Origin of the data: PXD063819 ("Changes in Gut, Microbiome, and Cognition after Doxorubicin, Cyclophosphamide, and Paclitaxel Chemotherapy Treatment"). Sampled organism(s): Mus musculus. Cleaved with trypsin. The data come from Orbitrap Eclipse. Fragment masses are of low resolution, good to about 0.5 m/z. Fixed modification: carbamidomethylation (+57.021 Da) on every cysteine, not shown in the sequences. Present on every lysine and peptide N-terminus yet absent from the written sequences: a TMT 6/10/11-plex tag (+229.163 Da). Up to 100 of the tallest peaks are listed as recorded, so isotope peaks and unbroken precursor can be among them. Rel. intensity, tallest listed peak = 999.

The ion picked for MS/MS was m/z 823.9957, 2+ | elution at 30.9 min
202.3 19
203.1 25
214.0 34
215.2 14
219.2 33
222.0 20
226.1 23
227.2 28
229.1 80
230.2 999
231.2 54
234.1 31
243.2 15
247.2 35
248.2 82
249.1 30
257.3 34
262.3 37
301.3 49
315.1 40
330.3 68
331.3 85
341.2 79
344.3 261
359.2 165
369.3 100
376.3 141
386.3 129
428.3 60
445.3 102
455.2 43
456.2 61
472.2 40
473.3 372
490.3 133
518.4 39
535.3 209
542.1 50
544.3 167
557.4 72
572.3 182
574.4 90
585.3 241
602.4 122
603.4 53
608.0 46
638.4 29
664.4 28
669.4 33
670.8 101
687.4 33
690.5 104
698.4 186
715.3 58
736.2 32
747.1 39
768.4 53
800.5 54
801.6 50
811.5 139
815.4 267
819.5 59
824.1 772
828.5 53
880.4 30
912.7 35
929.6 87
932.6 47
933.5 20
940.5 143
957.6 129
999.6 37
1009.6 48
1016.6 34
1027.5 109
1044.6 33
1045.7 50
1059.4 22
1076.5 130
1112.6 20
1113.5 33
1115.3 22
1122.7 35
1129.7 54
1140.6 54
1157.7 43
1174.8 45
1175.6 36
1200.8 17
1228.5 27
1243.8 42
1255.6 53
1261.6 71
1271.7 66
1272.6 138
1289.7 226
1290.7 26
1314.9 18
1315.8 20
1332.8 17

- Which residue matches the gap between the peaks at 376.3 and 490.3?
  The separation is 114.0, consistent with asparagine (N) at residue mass 114.0.

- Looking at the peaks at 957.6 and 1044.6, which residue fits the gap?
  Here the gap is 87.0, a match for serine (S) with its residue mass of 87.0.

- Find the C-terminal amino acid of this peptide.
  That is lysine (K).

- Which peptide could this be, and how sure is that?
  - RSELLESLNK, probability 99%

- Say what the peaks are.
  b2 at 473.3; b3-NH3 at 585.3; b4-NH3 at 698.4; y1-NH3 at 359.2; b6-NH3 at 940.5; y1 at 376.3; b5-NH3 at 811.5; y2 at 490.3; b1 at 386.3; b6 at 957.6; b3 at 602.4; y4 at 690.5; a2 at 445.3; a3 at 574.4; a6 at 929.6; b9 at 1271.7; b2-NH3 at 456.2; y5 at 819.5; a8 at 1129.7; b8-NH3 at 1140.6; b5 at 828.5; y7 at 1045.7; y6 at 932.6; y8 at 1174.8; y8 13C at 1175.6; a7 at 1016.6; b7 at 1044.6; a4 at 687.4; y6 13C at 933.5